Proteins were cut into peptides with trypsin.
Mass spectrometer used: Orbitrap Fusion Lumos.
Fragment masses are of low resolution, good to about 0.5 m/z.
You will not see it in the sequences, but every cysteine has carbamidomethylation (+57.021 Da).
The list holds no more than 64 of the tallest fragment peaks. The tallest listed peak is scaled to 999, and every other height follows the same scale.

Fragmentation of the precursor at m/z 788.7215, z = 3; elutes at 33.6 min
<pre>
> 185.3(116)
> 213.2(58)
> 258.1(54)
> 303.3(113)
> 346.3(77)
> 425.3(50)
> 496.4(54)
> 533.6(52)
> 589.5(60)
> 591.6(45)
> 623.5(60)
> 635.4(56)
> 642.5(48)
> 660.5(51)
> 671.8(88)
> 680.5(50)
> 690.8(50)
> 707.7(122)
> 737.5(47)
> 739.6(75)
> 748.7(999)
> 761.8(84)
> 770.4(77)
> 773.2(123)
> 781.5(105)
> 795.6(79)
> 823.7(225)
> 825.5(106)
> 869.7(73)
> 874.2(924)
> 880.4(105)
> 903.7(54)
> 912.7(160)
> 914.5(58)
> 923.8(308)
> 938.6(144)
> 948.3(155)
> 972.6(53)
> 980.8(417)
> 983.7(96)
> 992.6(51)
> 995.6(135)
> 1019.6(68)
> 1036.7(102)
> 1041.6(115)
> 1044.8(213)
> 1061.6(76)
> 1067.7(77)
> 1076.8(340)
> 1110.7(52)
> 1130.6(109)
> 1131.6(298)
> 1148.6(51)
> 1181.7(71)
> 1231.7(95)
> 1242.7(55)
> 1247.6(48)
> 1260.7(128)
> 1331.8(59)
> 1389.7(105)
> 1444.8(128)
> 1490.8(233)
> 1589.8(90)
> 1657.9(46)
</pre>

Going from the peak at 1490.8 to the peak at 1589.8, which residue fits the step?
Subtraction gives 99.0, which matches the residue mass of valine (V) (99.1).

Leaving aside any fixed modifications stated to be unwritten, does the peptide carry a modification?
No, none.

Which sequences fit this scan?
LVADAASFVTEQHDVTFGETAR
Conf.: confident, 99%
Close rivals: nothing close

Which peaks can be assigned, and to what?
- y6, 680.5
- y7, 781.5
- y8, 880.4
- y9, 995.6
- y11, 1260.7
- y12, 1389.7
- y13, 1490.8
- y14, 1589.8
- y14^2, 795.6
- y16^2, 912.7
- y17^2, 948.3
- y18^2, 983.7
- y20^2, 1076.8
- b2, 213.2
- y11-H2O, 1242.7
- y16-H2O^2, 903.7
- y20-H2O^2, 1067.7
- a2, 185.3

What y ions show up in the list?
y6, y7, y8, y9, y11, y12, y13, y14, y16, y17, y18 and y20.